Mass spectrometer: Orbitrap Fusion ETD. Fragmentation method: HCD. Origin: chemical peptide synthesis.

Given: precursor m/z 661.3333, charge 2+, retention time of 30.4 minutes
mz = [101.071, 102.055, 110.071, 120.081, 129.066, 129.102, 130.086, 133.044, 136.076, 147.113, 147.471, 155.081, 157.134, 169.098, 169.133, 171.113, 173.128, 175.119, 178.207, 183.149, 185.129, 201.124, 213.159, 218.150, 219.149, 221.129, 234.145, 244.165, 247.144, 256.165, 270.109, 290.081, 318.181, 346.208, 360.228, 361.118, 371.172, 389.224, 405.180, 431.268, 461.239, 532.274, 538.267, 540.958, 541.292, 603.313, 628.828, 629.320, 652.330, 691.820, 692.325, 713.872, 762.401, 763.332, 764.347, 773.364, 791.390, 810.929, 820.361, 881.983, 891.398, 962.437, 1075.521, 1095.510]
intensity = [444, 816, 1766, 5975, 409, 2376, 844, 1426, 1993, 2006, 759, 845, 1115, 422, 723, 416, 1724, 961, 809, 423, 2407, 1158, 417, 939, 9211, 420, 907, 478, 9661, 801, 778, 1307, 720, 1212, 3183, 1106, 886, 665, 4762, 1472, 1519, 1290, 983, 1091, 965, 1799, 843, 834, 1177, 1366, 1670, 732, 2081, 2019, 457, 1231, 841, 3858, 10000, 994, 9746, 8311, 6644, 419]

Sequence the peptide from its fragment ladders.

The precursor ion at m/z 661.3333 carries charge 2+, so its neutral mass is 1320.652 Da.

y series read C-terminus first; origin at water plus a proton (19.018):
y1 147.113: +128.095 = K
y2 218.150: +71.037 = A
y3 346.208: +128.058 = Q
y4 461.239: +115.031 = D
y5 532.274: +71.035 = A
y6 603.313: +71.039 = A
y7 763.332: +160.019 = C(+57.02)
y8 820.361: +57.029 = G
y9 891.398: +71.037 = A
y10 962.437: +71.039 = A
y11 1075.521: +113.084 = L/I
From the last y ion up to MH+: 246.14 = a gap that fits F + V (order open)

Starting from a proton (1.007), the b series reads from the N-terminus:
b2 247.144: +246.137 = a gap that fits F + V (order open)
b3 360.228: +113.084 = L/I
b4 431.268: +71.040 = A

The steps fix [gap 246.137]LAAGC(cam)AADQAK, where a mass stands for residues that they leave open. Read L as L or I.

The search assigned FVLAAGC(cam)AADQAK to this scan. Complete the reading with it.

FV accounts for the 246.137 gap (calc. 246.137).
Whole peptide: calculated 1320.650 Da, measured 1320.652.

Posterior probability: 99%
Fragment assignments: 147.113 y1, 218.150 y2, 346.208 y3, 461.239 y4, 532.274 y5, 603.313 y6, 763.332 y7, 820.361 y8, 891.398 y9, 962.437 y10, 1075.521 y11, 538.267 y11^2, 247.144 b2, 360.228 b3, 431.268 b4, 129.102 y1-H2O, 130.086 y1-NH3, 201.124 y2-NH3, 219.149 a2, 652.330 parent-H2O^2, 129.066 internal AG, 157.134 internal LA-CO, 185.129 internal LA, 213.159 internal VL, 256.165 internal LAA, 101.071 imm Q, 120.081 imm F, 133.044 imm C(cam), 764.347 y7 M+1